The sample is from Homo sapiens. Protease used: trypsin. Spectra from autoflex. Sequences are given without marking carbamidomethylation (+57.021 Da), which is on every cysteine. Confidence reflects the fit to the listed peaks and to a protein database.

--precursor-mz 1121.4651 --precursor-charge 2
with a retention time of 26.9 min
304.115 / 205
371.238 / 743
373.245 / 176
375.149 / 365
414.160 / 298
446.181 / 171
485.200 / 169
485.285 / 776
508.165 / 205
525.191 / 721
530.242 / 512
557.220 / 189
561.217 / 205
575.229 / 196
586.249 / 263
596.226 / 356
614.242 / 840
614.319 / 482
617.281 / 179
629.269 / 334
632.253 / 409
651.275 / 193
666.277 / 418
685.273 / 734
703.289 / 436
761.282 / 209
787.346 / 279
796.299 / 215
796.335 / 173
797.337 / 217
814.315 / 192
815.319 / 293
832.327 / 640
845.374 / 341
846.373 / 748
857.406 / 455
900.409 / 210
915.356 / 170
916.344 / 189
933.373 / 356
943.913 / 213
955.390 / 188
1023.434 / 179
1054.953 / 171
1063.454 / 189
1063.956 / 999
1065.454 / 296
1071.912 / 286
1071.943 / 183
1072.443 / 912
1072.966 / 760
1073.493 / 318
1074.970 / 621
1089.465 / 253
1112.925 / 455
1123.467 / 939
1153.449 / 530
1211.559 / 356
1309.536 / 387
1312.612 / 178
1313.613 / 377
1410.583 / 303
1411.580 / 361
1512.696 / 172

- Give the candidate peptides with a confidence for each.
  EQSSEAAETGVS(ph)ENEENPVR, 99%

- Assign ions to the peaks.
    371.238 y3
  485.285 y4
  614.319 y5
  857.406 y7
  1153.449 y9
  1309.536 y11
  1410.583 y12
  561.217 b5
  632.253 b6
  703.289 b7
  832.327 b8
  933.373 b9
  1089.465 b11
  1211.559 y11-H3PO4
  1312.612 y12-H3PO4
  1512.696 y14-H3PO4
  900.409 y17-H3PO4(2+)
  943.913 y18-H3PO4(2+)
  414.160 b4-H2O
  614.242 b6-H2O
  685.273 b7-H2O
  814.315 b8-H2O
  915.356 b9-H2O
  916.344 b9-NH3
  1072.443 b11-NH3
  304.115 int(SSE)
  375.149 int(SSEA)
  1411.580 y12 M+1

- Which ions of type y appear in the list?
  y3, y4, y5, y7, y9, y11 and y12.

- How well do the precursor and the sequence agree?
  A theoretical m/z of 1121.4608 puts the error at +3.8 ppm.

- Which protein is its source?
  Sister chromatid cohesion protein PDS5 homolog A (PDS5A, Q29RF7), residues 1184 to 1203.